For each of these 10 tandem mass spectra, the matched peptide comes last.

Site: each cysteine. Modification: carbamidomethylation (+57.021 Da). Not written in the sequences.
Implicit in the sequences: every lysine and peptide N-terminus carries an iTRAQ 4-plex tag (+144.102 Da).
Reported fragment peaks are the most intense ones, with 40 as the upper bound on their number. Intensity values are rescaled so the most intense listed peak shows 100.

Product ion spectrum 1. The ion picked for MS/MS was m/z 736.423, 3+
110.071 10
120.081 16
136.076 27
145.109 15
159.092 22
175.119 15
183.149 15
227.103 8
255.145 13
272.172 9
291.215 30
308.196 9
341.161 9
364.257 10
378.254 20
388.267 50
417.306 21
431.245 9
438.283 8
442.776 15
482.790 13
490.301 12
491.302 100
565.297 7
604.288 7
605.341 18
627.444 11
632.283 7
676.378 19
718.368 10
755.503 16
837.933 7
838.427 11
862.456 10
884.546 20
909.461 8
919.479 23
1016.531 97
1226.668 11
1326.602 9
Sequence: KPLQEPPIPGWAGYLPR, near certain
Bonds covered: 12 of 16
Assignments:
- 175.119: y1
- 272.172: y2
- 605.341: y5
- 676.378: y6
- 862.456: y7
- 919.479: y8
- 1016.531: y9
- 1226.668: y11
- 417.306: b1
- 627.444: b3
- 755.503: b4
- 378.254: b4++
- 884.546: b5
- 442.776: b5++
- 491.302: b6++
- 255.145: y2-NH3
- 718.368: y13-NH3++
- 482.790: b6-NH3++
- 227.103: internal-EP
- 308.196: internal-PPI
- 341.161: internal-PGW
- 565.297: internal-PLQEP
- 632.283: internal-PGWAGY
- 136.076: imm(Y)
- 159.092: imm(W)
- 145.109: tag ion

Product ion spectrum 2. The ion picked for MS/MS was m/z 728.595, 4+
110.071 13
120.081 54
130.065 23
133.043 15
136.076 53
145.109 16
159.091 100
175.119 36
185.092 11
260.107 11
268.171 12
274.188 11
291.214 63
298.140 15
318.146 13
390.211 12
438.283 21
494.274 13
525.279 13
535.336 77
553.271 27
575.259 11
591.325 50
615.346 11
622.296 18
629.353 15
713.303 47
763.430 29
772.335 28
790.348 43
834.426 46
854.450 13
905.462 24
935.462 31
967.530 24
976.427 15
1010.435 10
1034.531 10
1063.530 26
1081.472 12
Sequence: STGYCPAEAMCVLNWYTPMPFK, very likely
Bonds covered: 9 of 21
Assignments:
- 291.214: y1
- 438.283: y2
- 535.336: y3
- 268.171: y3++
- 763.430: y5
- 390.211: b3
- 553.271: b4
- 713.303: b5
- 1010.435: b8
- 1081.472: b9
- 274.188: y1-NH3
- 525.279: a4
- 260.107: internal-CV
- 298.140: internal-PAE
- 120.081: imm(F)
- 133.043: imm(C(cam))
- 136.076: imm(Y)
- 159.091: imm(W)
- 145.109: tag ion

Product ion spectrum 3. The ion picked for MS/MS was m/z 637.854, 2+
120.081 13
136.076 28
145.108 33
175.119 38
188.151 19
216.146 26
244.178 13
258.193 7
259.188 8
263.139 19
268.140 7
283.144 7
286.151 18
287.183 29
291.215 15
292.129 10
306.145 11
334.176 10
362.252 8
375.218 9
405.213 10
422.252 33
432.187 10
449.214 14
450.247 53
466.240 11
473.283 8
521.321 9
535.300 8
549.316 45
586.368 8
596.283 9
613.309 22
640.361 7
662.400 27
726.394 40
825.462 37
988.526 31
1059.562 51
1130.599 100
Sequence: AAYVLFYQR, near certain
Bonds covered: 7 of 8
Assignments:
- 175.119: y1
- 466.240: y3
- 613.309: y4
- 726.394: y5
- 825.462: y6
- 988.526: y7
- 1059.562: y8
- 216.146: b1
- 287.183: b2
- 450.247: b3
- 549.316: b4
- 662.400: b5
- 286.151: y2-NH3
- 449.214: y3-NH3
- 596.283: y4-NH3
- 188.151: a1
- 259.188: a2
- 422.252: a3
- 521.321: a4
- 263.139: internal-YV
- 292.129: internal-YQ
- 334.176: internal-AYV
- 120.081: imm(F)
- 136.076: imm(Y)
- 145.108: tag ion

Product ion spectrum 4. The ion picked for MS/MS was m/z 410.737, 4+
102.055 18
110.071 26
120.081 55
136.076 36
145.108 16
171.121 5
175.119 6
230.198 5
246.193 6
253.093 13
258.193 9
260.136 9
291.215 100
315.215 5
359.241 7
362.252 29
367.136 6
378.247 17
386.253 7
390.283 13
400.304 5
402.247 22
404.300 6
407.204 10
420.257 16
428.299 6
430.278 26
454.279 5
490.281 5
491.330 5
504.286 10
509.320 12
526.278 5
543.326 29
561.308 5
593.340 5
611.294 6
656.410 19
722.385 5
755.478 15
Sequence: IGIDLVHDNVEK, near certain
Bonds covered: 10 of 11
Assignments:
- 291.215: y1
- 420.257: y2
- 258.193: b1
- 315.215: b2
- 428.299: b3
- 543.326: b4
- 656.410: b5
- 755.478: b6
- 504.286: b8++
- 561.308: b9++
- 402.247: y2-H2O
- 230.198: a1
- 400.304: a3
- 253.093: internal-HD
- 367.136: internal-HDN
- 102.055: imm(E)
- 110.071: imm(H)
- 145.108: tag ion

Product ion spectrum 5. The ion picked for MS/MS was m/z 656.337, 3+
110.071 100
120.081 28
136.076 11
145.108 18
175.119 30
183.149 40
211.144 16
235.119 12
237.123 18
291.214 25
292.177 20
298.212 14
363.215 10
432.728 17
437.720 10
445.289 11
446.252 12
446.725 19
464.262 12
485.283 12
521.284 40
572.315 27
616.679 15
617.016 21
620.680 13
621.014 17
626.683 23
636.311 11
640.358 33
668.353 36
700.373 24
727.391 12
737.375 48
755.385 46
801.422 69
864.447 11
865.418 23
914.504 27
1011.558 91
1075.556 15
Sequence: FATGFSHPLTQSAVM(ox)GR, near certain
Bonds covered: 10 of 16
Assignments:
- 175.119: y1
- 636.311: y6
- 865.418: y8
- 1075.556: y10
- 292.177: b1
- 363.215: b2
- 464.262: b3
- 521.284: b4
- 668.353: b5
- 755.385: b6
- 446.725: b7++
- 485.283: y5-CH4SO
- 572.315: y6-CH4SO
- 700.373: y7-CH4SO
- 801.422: y8-CH4SO
- 914.504: y9-CH4SO
- 1011.558: y10-CH4SO
- 446.252: b3-H2O
- 737.375: b6-H2O
- 437.720: b7-H2O++
- 640.358: a5
- 727.391: a6
- 183.149: internal-PL-CO
- 211.144: internal-PL
- 235.119: internal-HP
- 110.071: imm(H)
- 120.081: imm(F)
- 145.108: tag ion

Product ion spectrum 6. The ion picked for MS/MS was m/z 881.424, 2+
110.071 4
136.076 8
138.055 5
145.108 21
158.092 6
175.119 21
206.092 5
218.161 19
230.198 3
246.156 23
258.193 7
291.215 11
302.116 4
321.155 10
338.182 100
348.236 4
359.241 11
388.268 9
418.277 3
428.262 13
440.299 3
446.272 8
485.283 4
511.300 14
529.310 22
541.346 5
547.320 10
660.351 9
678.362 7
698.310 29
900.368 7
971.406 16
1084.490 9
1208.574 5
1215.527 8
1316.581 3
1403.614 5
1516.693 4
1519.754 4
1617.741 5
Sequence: TLSTMIASDTSGDYR, near certain
Bonds covered: 10 of 14
Assignments:
- 175.119: y1
- 338.182: y2
- 698.310: y6
- 900.368: y8
- 971.406: y9
- 1084.490: y10
- 1215.527: y11
- 1316.581: y12
- 1403.614: y13
- 1516.693: y14
- 246.156: b1
- 359.241: b2
- 446.272: b3
- 547.320: b4
- 678.362: b5
- 158.092: y1-NH3
- 321.155: y2-NH3
- 428.262: b3-H2O
- 529.310: b4-H2O
- 660.351: b5-H2O
- 218.161: a1
- 418.277: a3
- 136.076: imm(Y)
- 145.108: tag ion

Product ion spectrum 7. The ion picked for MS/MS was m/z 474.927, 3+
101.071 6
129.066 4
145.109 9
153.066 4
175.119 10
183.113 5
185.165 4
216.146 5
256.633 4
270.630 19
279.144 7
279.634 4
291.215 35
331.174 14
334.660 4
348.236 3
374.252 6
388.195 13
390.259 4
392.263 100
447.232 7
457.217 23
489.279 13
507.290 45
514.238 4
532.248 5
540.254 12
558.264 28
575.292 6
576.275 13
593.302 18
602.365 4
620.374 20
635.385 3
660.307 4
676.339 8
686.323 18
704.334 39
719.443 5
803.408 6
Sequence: ADGSTQVIDTK, near certain
Bonds covered: 9 of 10
Assignments:
- 291.215: y1
- 392.263: y2
- 507.290: y3
- 620.374: y4
- 719.443: y5
- 216.146: b1
- 331.174: b2
- 388.195: b3
- 576.275: b5
- 704.334: b6
- 803.408: b7
- 374.252: y2-H2O
- 489.279: y3-H2O
- 602.365: y4-H2O
- 457.217: b4-H2O
- 558.264: b5-H2O
- 686.323: b6-H2O
- 676.339: a6
- 101.071: imm(Q)
- 145.109: tag ion

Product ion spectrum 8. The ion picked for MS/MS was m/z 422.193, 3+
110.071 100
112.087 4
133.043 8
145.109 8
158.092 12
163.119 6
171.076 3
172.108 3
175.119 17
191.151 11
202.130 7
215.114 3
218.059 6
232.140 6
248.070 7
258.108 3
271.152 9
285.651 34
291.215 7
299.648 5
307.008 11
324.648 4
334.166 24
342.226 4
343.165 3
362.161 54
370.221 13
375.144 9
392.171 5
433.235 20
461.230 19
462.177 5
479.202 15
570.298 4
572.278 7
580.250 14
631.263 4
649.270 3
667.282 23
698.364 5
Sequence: GCVHSTSCGR, near certain
Bonds covered: 9 of 9
Assignments:
- 175.119: y1
- 232.140: y2
- 392.171: y3
- 479.202: y4
- 580.250: y5
- 667.282: y6
- 202.130: b1
- 362.161: b2
- 461.230: b3
- 299.648: b4++
- 343.165: b5++
- 158.092: y1-NH3
- 215.114: y2-NH3
- 375.144: y3-NH3
- 462.177: y4-NH3
- 649.270: y6-H2O
- 334.166: a2
- 433.235: a3
- 218.059: internal-CG
- 248.070: internal-SC
- 110.071: imm(H)
- 112.087: imm(R-NH3)
- 133.043: imm(C(cam))
- 145.109: tag ion

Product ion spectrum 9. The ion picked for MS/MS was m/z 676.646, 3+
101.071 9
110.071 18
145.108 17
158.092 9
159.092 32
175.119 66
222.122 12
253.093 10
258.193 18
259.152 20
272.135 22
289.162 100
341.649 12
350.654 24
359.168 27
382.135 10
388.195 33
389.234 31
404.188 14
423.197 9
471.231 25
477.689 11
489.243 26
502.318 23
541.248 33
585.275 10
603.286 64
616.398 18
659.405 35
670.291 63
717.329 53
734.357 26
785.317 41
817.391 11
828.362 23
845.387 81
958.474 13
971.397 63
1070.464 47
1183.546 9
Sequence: NETNNQIVWDEHDNR, near certain
Bonds covered: 14 of 14
Assignments:
- 175.119: y1
- 289.162: y2
- 404.188: y3
- 541.248: y4
- 670.291: y5
- 785.317: y6
- 971.397: y7
- 1070.464: y8
- 1183.546: y9
- 259.152: b1
- 388.195: b2
- 489.243: b3
- 603.286: b4
- 717.329: b5
- 845.387: b6
- 958.474: b7
- 158.092: y1-NH3
- 272.135: y2-NH3
- 477.689: y7-NH3++
- 471.231: b3-H2O
- 585.275: b4-H2O
- 828.362: b6-NH3
- 817.391: a6
- 253.093: internal-HD
- 382.135: internal-DEH
- 101.071: imm(Q)
- 110.071: imm(H)
- 159.092: imm(W)
- 145.108: tag ion

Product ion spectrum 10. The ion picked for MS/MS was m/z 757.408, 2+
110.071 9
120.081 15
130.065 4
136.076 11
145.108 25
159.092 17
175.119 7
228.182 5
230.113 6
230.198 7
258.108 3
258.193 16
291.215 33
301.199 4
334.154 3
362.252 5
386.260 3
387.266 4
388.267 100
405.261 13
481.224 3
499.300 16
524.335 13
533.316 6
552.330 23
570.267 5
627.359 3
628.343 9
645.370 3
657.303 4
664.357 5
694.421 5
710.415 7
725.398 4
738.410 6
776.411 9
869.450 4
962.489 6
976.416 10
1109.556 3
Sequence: LFFWMQEPK, near certain
Bonds covered: 7 of 8
Assignments:
- 291.215: y1
- 388.267: y2
- 645.370: y4
- 776.411: y5
- 962.489: y6
- 1109.556: y7
- 258.193: b1
- 405.261: b2
- 552.330: b3
- 738.410: b4
- 869.450: b5
- 499.300: y3-H2O
- 627.359: y4-H2O
- 628.343: y4-NH3
- 230.198: a1
- 524.335: a3
- 710.415: a4
- 230.113: internal-QE-CO
- 258.108: internal-QE
- 334.154: internal-FW
- 481.224: internal-FFW
- 120.081: imm(F)
- 159.092: imm(W)
- 145.108: tag ion

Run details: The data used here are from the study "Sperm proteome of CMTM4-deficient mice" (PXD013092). Sample origin: Mus musculus. Sample details: material: sperm; itraq mix: Cmtm4 knockout and wild type. Enzyme: trypsin. Tandem mass spectra were obtained on Q Exactive.